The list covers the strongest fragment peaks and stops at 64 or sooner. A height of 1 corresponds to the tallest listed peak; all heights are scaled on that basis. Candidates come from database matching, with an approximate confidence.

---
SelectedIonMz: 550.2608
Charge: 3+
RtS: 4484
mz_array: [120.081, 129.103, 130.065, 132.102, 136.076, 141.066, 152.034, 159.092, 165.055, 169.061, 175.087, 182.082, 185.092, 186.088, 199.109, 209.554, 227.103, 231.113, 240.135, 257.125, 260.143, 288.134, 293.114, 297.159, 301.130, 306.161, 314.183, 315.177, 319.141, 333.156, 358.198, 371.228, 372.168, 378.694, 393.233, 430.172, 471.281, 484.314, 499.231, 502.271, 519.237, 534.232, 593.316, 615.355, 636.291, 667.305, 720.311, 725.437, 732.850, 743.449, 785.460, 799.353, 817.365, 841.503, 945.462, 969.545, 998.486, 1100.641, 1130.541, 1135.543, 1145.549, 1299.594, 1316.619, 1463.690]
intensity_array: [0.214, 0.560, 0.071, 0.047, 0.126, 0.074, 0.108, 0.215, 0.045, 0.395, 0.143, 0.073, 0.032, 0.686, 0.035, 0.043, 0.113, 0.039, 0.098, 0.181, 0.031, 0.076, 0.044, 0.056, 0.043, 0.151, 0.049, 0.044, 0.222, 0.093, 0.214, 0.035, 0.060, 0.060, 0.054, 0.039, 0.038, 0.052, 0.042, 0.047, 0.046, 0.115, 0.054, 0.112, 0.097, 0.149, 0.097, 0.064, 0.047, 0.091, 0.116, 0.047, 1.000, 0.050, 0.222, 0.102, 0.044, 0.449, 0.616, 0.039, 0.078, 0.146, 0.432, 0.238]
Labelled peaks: 120.081 = imm F, 136.076 = imm Y, 159.092 = imm W, 169.061 = b2-17, 182.082 = y1, 186.088 = b2, 301.130 = y2-18, 314.183 = int(GQK), 319.141 = y2, 333.156 = b3, 372.168 = int(WGQ), 430.172 = y3-17, 499.231 = int(PWSQ), 519.237 = b4, 534.232 = y4, 636.291 = int(PWSQH), 720.311 = y5, 799.353 = y6-18, 817.365 = y6, 945.462 = y7, 1130.541 = y9, 1299.594 = y10-17, 1316.619 = y10, 1463.690 = y11
Match: GQFWGQKPWSQHY
Match probability: 99%
Modified residues: none; Elemental formula: C79H101N21O19; Calculated monoisotopic mass: 1647.7583 Da; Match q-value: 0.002; From protein: Heterogeneous nuclear ribonucleoprotein U (HNRNPU, Q00839); Protein positions: 808-820; Taxon: Homo sapiens; Order not fixed by the main ion series: G1-Q2, G5-Q6, S10-Q11
Further peaks fit a co-eluting peptide: KMLEKLPEL (2+), giving 132.102 = y1, 260.143 = b2, 358.198 = y3, 471.281 = y4, 502.271 = b4, 743.449 = b6, 841.503 = y7, 969.545 = b8

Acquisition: The analysed material came from Homo sapiens. Tumor homogenized in CHAPS lysis buffer; MHC class I peptides immunoprecipitated with W6/32 antibody beads, dried; nano-LC C18 56-min gradient on Q Exactive HF, data-dependent top-20 MS/MS. Recorded for this sample: material: ovarian tumor tissue; clinical group: high-grade serous ovarian carcinoma; extract: MHC class I immunoprecipitated peptides (W6/32). Note that the peptides were measured with no protease digestion. The mass spectrometer was Q Exactive HF.